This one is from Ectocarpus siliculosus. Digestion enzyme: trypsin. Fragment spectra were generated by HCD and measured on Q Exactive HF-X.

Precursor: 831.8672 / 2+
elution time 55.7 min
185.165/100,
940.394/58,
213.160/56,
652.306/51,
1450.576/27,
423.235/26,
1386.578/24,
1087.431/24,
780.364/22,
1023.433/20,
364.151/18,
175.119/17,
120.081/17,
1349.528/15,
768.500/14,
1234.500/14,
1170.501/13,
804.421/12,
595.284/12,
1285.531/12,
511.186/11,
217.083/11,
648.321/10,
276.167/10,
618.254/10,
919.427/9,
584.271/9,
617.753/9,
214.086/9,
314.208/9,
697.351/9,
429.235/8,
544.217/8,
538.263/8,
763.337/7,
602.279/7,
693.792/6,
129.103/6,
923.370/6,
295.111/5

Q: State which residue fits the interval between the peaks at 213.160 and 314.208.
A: gap=101.048; residue=threonine (T); residue mass=101.048

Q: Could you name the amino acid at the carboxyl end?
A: R, that is, arginine.

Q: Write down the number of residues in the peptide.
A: Length: 14 residues.

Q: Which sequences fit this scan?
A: VITDFM[Oxidation]C[Carbamidomethyl]QGGDFTR - 99%

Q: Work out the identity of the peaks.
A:
175.12 → y1 +R
276.17 → y2 +T
423.24 → y3 +F
538.26 → y4 +D
595.28 → y5 +G
652.31 → y6 +G
780.36 → y7 +Q
940.39 → y8 +C[Carbamidomethyl]
1087.43 → y9 +M[Oxidation]
544.22 → y9²⁺
1234.50 → y10 +F
617.75 → y10²⁺
1349.53 → y11 +D
1450.58 → y12 +T
213.16 → b2 +VI
314.21 → b3 +T
429.24 → b4 +D
763.34 → y7-NH3
923.37 → y8-NH3
1023.43 → y9-CH4SO
1170.50 → y10-CH4SO
1285.53 → y11-CH4SO
1386.58 → y12-CH4SO
185.17 → a2
217.08 → int. TD
295.11 → int. FM[Oxidation]
364.15 → int. TDF
511.19 → int. TDFM[Oxidation]
120.08 → imm. F
618.25 → y10²⁺ 13C

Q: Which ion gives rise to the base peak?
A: For m/z 185.165, the assignment is a2: the first 2 residues (VI), charge 1+, minus CO.

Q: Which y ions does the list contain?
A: y1, y2, y3, y4, y5, y6, y7, y8, y9, y10, y11 and y12.

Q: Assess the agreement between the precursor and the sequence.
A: The calculated m/z comes out at 831.8662, for an error of +1.2 ppm.